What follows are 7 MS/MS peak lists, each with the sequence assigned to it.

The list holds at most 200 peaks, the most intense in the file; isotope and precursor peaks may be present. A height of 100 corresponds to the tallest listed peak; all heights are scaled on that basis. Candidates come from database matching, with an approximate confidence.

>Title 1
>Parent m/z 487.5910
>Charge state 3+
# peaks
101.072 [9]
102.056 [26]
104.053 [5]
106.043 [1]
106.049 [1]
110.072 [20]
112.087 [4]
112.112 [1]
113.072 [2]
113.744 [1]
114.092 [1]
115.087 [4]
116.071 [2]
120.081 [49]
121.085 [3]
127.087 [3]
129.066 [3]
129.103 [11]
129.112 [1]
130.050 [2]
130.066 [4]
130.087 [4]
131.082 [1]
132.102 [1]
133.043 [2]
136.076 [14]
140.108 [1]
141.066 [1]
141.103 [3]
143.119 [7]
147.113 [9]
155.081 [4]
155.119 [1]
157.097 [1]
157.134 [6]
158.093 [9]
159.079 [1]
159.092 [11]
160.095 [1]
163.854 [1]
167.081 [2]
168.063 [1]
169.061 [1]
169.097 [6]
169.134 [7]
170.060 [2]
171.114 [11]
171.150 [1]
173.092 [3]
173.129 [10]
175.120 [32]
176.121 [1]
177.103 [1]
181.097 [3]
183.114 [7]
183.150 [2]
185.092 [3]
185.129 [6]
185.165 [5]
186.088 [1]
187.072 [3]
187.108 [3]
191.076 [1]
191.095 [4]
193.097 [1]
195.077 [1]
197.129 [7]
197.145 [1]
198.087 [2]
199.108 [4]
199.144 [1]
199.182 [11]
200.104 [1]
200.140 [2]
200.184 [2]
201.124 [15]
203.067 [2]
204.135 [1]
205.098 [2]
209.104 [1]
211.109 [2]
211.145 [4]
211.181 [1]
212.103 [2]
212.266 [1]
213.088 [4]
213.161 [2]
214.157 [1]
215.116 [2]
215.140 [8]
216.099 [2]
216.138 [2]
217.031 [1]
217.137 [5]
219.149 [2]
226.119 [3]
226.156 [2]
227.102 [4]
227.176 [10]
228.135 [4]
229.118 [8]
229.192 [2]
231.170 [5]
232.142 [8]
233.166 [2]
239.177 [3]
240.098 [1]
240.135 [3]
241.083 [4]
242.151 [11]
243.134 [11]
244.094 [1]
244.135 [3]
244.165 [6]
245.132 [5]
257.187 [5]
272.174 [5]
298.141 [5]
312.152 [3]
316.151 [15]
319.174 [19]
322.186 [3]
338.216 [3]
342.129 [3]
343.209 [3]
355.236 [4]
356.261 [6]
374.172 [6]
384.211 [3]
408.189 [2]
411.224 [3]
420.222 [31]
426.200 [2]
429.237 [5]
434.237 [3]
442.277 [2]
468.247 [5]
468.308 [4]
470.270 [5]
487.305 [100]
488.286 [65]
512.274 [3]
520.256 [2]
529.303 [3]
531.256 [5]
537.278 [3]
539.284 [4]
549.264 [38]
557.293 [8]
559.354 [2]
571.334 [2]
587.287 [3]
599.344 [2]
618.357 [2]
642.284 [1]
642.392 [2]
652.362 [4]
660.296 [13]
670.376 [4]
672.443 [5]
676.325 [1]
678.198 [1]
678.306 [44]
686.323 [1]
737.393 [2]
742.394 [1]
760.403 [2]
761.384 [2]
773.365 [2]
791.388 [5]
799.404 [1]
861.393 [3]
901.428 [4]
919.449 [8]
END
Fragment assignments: imm. E = 102.056, imm. R-17 = 112.087, y1-17 = 158.093, a2 = 173.129, y1 = 175.120, y1 isotope = 176.121, b2-18 = 183.114, b2 = 201.124, y2-17 = 215.116, y2 = 232.142, internal LGA = 242.151, b3-18 = 298.141, b3 = 316.151, y3 = 319.174, internal LLGA = 355.236, b4-18 = 411.224, y4 = 420.222, b4 = 429.237, y5-18 = 531.256, y5 = 549.264, b6 = 599.344, b7-18 = 652.362, y6-18 = 660.296, b7 = 670.376, y6 = 678.306, y7 = 791.388, y9 = 919.449
Putative IDs:
  LSDLLGALEETSGR, probability 99%
Share of listed intensity explained: 32%; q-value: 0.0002; Species: Streptomyces rimosus; Residues whose order the peaks leave open: L1-S2

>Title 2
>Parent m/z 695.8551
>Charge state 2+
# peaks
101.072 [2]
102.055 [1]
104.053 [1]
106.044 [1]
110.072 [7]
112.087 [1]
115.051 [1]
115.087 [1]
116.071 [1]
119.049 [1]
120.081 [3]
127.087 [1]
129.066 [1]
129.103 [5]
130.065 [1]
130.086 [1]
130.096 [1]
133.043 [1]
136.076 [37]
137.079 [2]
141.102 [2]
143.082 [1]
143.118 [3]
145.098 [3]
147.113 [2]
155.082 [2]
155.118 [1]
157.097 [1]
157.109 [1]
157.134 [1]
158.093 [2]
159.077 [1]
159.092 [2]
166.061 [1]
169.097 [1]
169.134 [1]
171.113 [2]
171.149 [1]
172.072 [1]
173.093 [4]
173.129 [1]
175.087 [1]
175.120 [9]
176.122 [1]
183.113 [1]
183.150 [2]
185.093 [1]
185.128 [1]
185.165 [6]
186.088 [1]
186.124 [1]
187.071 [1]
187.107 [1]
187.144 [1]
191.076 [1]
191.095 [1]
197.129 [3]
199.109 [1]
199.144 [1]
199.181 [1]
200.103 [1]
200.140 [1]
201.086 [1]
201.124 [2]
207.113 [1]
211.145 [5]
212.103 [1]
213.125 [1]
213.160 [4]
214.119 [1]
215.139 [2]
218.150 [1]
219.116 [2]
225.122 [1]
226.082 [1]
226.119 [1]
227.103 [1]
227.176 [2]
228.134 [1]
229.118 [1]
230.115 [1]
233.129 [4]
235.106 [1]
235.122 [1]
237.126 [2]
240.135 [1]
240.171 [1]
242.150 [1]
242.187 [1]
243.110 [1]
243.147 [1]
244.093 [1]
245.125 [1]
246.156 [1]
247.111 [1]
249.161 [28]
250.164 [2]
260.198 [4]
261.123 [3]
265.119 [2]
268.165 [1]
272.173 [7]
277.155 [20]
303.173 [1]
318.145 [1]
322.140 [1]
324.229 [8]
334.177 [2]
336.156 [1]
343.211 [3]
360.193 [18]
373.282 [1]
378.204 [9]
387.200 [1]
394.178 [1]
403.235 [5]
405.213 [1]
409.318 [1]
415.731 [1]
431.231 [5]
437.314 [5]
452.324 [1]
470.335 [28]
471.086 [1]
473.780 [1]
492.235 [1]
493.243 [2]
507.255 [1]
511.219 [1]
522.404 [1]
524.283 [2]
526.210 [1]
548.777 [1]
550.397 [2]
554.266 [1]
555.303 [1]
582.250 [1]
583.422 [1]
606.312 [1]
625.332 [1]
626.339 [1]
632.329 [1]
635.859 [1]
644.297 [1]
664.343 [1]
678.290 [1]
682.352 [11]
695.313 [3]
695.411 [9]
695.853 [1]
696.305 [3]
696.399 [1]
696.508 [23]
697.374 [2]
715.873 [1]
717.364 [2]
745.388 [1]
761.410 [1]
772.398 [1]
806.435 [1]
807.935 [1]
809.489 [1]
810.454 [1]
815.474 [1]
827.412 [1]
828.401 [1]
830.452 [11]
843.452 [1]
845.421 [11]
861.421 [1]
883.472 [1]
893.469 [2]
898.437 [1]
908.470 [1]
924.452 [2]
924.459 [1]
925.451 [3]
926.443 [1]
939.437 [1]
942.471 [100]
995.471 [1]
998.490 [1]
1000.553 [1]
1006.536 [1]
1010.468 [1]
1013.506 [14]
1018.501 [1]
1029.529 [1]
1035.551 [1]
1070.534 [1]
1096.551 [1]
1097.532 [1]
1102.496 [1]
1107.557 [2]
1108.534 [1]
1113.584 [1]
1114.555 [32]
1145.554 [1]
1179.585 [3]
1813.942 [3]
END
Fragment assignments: imm. R-17 = 112.087, imm. Y = 136.076, imm. Y isotope = 137.079, internal AP-28 = 141.102, internal TA-28 = 145.098, internal TA-18 = 155.082, y1-18 = 157.109, y1-17 = 158.093, internal GT = 159.077, internal AP = 169.097, internal TA = 173.093, y1 = 175.120, y1 isotope = 176.122, internal VS = 187.107, internal LT-28 = 187.144, internal LT-18 = 197.129, internal LT = 215.139, internal PY-28 = 233.129, internal TY-28 = 237.126, y2-17 = 245.125, internal TY-18 = 247.111, a2 = 249.161, a2 isotope = 250.164, internal PY = 261.123, internal TY = 265.119, b2 = 277.155, internal PYG = 318.145, internal YGT = 322.140, y3-18 = 343.211, b3-18 = 360.193, b3 = 378.204, b4-18 = 431.231, y9(2+) = 507.255, y4 = 524.283, y10-18(2+) = 548.777, y5 = 625.332, y6-18 = 664.343, y6 = 682.352, precursor(2+) = 695.853, y7-18 = 827.412, y7 = 845.421, y8-18 = 924.459, y8-17 = 925.451, y8 = 942.471, y9 = 1013.506, y10-18 = 1096.551, y10-17 = 1097.532, y10 = 1114.555
Putative IDs:
  YLTAPYGTYVSR, probability 99%
Share of listed intensity explained: 57%; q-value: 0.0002; Species: Streptomyces rimosus; Residues whose order the peaks leave open: Y1-L2, Y9-S11

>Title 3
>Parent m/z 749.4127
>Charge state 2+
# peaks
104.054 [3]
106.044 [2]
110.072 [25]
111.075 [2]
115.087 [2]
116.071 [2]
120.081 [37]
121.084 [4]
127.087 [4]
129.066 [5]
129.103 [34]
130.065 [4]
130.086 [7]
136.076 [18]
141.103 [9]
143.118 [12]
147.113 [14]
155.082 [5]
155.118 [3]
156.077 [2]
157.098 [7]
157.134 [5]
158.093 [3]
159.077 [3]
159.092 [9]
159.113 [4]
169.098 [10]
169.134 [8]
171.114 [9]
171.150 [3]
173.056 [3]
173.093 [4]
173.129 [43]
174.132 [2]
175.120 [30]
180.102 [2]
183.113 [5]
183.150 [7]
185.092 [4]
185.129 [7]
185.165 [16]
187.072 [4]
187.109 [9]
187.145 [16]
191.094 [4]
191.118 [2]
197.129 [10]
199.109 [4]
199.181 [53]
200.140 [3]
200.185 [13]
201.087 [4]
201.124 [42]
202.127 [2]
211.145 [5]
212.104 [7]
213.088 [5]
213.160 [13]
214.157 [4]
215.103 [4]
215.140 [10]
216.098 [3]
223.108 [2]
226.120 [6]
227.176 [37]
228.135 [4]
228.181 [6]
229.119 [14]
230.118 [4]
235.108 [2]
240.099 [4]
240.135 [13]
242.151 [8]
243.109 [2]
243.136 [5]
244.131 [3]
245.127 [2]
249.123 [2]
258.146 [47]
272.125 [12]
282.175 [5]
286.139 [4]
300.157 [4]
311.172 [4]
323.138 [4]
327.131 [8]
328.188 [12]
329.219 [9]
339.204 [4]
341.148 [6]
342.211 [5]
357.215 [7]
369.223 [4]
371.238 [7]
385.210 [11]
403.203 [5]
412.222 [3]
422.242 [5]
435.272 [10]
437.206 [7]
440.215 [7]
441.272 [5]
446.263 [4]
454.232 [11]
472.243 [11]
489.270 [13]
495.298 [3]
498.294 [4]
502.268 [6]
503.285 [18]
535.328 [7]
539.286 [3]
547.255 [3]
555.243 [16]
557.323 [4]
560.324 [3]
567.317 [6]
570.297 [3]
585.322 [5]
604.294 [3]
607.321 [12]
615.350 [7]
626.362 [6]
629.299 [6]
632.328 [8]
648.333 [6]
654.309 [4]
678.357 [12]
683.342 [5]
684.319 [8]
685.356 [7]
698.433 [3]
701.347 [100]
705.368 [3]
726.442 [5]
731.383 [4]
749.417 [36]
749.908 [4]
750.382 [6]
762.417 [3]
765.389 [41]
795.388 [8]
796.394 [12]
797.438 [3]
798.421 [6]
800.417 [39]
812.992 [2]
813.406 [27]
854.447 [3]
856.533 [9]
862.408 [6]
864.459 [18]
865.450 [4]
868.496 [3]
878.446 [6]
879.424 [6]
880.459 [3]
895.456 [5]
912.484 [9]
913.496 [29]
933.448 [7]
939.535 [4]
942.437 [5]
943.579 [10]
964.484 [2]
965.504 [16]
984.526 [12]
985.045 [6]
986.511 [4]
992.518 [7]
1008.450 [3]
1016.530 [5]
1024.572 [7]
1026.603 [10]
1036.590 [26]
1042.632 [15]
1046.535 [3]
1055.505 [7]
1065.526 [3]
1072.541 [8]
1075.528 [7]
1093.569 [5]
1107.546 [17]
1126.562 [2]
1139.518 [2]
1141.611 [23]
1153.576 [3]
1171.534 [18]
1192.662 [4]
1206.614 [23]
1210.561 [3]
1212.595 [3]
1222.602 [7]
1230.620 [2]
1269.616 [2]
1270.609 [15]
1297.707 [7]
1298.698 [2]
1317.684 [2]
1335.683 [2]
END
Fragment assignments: y1-18 = 129.103, y1-17 = 130.086, y1 = 147.113, a2 = 173.129, a2 isotope = 174.132, b2-18 = 183.113, b2 = 201.124, b2 isotope = 202.127, b3-18 = 240.135, y2-18 = 244.131, b3 = 258.146, internal GVD = 272.125, internal PDN = 327.131, internal VDI = 328.188, a4 = 329.219, b4-18 = 339.204, b4 = 357.215, internal LGVD = 385.210, internal PDNL = 440.215, internal VDII = 441.272, b5-18 = 454.232, b5 = 472.243, y4 = 489.270, internal PDNLD = 555.243, b6-18 = 567.317, b6 = 585.322, y5 = 604.294, y6-18 = 683.342, y6-17 = 684.319, y6 = 701.347, precursor(2+) = 749.417, y7 = 800.417, y8 = 913.496, y10 = 1141.611, y12 = 1297.707
Putative IDs:
  SLGVDIIVPDNLDK, probability 99%
Share of listed intensity explained: 33%; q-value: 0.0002; Species: Streptomyces rimosus; Residues whose order the peaks leave open: S1-L2, N11-D13

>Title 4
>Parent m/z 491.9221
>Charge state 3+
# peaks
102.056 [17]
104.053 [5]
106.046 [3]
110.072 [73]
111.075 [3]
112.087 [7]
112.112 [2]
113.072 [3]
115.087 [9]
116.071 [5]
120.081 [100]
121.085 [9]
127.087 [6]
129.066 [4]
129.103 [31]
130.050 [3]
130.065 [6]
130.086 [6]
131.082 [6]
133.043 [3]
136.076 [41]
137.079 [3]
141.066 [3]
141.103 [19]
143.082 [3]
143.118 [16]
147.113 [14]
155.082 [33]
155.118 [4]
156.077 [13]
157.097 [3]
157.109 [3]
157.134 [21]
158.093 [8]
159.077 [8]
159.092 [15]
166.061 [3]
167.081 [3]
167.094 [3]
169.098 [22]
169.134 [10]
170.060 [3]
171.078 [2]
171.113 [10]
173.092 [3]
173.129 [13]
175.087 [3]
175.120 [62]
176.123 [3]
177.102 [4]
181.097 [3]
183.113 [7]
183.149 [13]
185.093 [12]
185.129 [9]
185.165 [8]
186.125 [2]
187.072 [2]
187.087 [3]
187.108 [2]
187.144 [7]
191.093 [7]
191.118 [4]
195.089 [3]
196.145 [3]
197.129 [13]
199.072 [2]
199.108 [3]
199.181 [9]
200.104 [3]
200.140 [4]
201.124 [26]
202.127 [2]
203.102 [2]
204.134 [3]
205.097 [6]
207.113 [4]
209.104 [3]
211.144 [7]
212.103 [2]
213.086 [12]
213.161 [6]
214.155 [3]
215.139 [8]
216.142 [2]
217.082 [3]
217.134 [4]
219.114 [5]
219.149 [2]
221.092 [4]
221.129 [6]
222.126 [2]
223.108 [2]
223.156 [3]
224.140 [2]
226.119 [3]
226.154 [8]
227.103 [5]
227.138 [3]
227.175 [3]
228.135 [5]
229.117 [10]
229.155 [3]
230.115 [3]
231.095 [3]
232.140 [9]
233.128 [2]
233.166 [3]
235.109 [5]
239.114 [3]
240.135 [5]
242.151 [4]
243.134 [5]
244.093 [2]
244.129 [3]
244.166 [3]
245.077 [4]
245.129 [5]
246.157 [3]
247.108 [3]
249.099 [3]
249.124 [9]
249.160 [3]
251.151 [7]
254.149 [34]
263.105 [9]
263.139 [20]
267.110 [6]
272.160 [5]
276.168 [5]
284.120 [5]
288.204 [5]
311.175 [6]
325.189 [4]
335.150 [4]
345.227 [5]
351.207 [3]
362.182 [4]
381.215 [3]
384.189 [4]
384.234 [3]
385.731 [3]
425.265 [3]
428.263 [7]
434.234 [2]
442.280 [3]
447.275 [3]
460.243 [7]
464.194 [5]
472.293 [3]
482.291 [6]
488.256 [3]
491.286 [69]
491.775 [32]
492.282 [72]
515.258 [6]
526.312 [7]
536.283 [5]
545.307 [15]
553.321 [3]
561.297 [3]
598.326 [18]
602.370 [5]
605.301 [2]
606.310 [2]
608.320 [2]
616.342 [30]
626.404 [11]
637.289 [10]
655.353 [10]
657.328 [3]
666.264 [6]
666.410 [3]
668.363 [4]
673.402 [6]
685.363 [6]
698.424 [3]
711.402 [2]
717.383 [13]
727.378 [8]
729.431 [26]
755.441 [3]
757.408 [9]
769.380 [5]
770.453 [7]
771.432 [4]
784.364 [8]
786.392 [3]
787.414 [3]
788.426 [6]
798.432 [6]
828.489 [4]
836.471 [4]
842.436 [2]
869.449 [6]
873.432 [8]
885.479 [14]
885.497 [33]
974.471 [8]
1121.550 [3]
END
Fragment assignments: imm. E = 102.056, imm. M = 104.053, imm. H = 110.072, imm. H isotope = 111.075, imm. R-17 = 112.087, imm. F = 120.081, imm. F isotope = 121.085, y1-18 = 157.109, a2 = 157.134, y1-17 = 158.093, y1 = 175.120, y1 isotope = 176.123, b2 = 185.129, y3 = 425.265, y4 = 526.312, y5 = 655.353, y6 = 786.392, y7 = 873.432, y8 = 974.471, y9 = 1121.550
Putative IDs:
  ALPAFTSMETLHR, probability 99%
Share of listed intensity explained: 21%; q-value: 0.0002; Species: Streptomyces rimosus; Residues whose order the peaks leave open: A1-L2, P3-A4, L11-H12

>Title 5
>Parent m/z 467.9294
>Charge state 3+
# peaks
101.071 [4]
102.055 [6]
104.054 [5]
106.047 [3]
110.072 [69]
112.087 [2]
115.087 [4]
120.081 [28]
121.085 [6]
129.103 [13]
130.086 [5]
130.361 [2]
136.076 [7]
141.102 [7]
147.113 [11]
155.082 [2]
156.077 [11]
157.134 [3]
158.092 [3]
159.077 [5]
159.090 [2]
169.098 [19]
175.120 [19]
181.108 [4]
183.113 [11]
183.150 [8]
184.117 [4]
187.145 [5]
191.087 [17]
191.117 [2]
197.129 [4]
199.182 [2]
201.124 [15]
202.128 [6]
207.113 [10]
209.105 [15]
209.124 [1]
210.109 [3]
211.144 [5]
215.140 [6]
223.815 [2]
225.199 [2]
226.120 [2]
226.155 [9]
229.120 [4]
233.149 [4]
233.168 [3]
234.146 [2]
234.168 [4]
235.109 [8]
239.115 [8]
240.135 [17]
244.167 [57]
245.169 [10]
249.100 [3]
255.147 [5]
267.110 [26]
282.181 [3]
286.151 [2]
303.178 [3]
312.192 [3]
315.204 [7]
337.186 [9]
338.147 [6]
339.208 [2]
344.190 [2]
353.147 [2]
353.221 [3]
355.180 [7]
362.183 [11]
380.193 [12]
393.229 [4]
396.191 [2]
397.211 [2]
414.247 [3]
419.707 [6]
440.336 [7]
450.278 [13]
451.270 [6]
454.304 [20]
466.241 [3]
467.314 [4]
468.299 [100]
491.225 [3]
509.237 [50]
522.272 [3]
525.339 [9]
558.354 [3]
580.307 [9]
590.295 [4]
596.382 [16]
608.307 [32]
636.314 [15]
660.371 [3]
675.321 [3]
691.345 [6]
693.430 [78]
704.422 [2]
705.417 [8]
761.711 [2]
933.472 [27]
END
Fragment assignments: imm. E = 102.055, imm. H = 110.072, y1-18 = 129.103, y1-17 = 130.086, internal PA-28 = 141.102, y1 = 147.113, internal PA = 169.098, internal VT-18 = 183.113, internal PL-28 = 183.150, internal VT-18 isotope = 184.117, internal VT = 201.124, internal VT isotope = 202.128, internal PL = 211.144, y2-18 = 226.155, internal EV = 229.120, a2 = 239.115, internal PAA = 240.135, y2 = 244.167, y2 isotope = 245.169, b2-18 = 249.100, b2 = 267.110, internal APL = 282.181, internal PAAP = 337.186, internal AAPL = 353.221, b6(2+) = 355.180, b3-18 = 362.183, b3 = 380.193, y4 = 454.304, b4-18 = 491.225, b4 = 509.237, y5 = 525.339, a5 = 580.307, b5-18 = 590.295, y6 = 596.382, b5 = 608.307, b6-18 = 691.345, y7 = 693.430
Putative IDs:
  HELEVTPAAPLPK, probability 99%
Share of listed intensity explained: 56%; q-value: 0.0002; Species: Streptomyces rimosus; Residues whose order the peaks leave open: H1-E2, P10-L11

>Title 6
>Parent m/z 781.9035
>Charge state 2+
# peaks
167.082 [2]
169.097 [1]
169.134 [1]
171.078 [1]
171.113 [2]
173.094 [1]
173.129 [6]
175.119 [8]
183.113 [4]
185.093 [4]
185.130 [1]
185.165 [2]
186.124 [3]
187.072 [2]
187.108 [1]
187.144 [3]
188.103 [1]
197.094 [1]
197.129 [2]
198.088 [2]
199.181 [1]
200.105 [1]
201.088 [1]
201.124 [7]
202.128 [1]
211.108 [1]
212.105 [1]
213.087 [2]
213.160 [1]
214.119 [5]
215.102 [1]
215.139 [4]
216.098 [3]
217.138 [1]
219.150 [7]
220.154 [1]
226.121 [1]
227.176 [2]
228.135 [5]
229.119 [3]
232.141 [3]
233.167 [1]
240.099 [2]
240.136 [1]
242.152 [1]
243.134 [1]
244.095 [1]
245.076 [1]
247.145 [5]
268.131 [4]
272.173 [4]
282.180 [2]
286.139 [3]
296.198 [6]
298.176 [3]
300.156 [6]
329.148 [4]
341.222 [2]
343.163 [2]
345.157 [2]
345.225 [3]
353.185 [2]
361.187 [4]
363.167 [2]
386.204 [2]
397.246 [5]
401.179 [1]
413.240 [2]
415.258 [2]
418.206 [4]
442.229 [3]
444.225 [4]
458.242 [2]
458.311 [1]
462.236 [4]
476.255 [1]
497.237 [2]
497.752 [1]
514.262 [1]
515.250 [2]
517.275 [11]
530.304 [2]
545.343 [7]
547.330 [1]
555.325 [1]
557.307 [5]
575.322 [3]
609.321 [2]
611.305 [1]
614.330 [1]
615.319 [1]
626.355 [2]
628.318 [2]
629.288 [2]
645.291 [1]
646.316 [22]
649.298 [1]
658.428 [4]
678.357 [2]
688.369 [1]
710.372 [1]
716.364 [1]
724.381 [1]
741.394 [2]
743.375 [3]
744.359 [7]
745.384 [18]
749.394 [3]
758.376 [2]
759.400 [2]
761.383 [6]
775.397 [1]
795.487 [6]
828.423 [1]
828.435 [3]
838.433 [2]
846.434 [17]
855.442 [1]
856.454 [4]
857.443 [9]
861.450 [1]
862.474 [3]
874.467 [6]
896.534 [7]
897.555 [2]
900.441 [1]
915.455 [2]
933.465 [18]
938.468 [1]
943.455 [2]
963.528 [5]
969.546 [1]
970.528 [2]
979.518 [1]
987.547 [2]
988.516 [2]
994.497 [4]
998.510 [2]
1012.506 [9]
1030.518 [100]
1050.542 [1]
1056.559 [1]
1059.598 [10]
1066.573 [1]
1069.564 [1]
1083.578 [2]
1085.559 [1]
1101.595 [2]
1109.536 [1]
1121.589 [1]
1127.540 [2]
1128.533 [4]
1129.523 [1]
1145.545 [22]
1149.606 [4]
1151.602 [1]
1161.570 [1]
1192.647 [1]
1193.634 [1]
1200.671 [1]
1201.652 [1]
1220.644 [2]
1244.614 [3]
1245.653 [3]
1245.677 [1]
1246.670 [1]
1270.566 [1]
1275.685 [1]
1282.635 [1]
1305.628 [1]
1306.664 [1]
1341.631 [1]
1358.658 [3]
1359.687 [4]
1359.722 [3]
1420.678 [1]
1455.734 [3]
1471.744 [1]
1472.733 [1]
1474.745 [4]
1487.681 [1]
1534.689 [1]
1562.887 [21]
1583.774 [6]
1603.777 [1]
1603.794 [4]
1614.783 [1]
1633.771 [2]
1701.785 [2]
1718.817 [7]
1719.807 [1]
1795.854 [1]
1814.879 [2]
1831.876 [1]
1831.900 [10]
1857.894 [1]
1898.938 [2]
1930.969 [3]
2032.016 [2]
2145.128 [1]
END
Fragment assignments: y1 = 175.119, a3 = 186.124, b3 = 214.119, b4 = 343.163, y6 = 678.357, y7 = 749.394, y8 = 862.474, y9 = 963.528, y10 = 1149.606, y11 = 1220.644, y14-17 = 1474.745
Putative IDs:
  AAAEAWTLALGDAFR, probability 90%
Share of listed intensity explained: 6%; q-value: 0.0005; Species: Streptomyces rimosus; Residues whose order the peaks leave open: L10-F14

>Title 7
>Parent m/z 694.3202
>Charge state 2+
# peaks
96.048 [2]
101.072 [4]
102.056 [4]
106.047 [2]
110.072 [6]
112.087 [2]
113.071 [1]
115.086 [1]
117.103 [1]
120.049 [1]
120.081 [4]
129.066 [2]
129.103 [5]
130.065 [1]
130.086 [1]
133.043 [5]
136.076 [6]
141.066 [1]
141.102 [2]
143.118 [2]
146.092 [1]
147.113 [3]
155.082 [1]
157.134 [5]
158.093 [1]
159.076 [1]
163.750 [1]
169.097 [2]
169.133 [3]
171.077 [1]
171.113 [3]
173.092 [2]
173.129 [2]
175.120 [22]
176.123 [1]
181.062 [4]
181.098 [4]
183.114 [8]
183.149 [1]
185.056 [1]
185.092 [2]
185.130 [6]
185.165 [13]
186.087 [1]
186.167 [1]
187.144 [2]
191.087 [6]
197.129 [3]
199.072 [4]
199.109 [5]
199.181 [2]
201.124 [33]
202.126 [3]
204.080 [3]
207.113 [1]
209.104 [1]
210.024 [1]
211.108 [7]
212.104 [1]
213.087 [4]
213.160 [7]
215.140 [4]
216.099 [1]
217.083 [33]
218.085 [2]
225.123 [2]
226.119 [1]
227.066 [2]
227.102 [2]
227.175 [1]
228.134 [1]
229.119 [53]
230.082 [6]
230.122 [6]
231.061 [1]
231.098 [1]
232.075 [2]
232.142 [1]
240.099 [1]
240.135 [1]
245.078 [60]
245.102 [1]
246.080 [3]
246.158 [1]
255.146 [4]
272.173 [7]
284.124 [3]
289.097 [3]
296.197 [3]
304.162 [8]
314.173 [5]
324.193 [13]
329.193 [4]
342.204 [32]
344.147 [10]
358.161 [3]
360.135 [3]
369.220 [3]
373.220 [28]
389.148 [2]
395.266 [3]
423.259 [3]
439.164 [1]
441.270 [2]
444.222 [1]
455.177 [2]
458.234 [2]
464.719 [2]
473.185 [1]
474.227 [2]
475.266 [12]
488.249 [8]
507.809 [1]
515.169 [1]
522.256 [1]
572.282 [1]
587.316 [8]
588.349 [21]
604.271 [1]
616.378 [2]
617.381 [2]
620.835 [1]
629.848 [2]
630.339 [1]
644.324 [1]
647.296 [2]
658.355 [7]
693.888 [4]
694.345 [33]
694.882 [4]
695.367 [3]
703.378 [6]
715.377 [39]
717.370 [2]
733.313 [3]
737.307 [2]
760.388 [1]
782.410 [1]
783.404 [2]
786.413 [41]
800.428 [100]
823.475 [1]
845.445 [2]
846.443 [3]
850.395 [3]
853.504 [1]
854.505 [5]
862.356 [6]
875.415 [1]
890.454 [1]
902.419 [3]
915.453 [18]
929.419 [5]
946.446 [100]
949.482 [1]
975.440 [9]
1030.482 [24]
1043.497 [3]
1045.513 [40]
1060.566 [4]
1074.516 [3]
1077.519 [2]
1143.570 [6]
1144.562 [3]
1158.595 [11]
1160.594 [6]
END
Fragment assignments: imm. Q = 101.072, imm. E = 102.056, imm. R-17 = 112.087, y1-17 = 158.093, y1 = 175.120, y1 isotope = 176.123, a2 = 217.083, a2 isotope = 218.085, b2-18 = 227.066, b2 = 245.078, b2 isotope = 246.080, internal LDD = 344.147, b3 = 358.161, b4-18 = 455.177, y8(2+) = 458.234, b4 = 473.185, y4 = 475.266, y10(2+) = 572.282, y5 = 588.349, y6 = 703.378, y7-18 = 782.410, y7-17 = 783.404, y7 = 800.428, y8 = 915.453, y9 = 1030.482, y10 = 1143.570
Putative IDs:
  DELDDPDLTAQR, probability 99%
Share of listed intensity explained: 30%; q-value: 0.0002; Species: Streptomyces rimosus; Residues whose order the peaks leave open: D1-E2, T9-Q11

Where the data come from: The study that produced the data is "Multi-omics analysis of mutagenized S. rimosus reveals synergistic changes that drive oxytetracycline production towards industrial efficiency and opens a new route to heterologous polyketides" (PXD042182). Sample species: Streptomyces rimosus subsp. rimosus. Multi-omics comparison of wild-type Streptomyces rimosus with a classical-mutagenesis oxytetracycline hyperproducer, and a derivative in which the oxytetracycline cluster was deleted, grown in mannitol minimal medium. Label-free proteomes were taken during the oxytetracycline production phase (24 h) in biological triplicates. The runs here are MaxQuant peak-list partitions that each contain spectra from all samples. Proteins were digested with trypsin. Acquired on Q Exactive HF. Peaks come from MaxQuant's processed lists, in which most multiply charged fragments are given as 1+.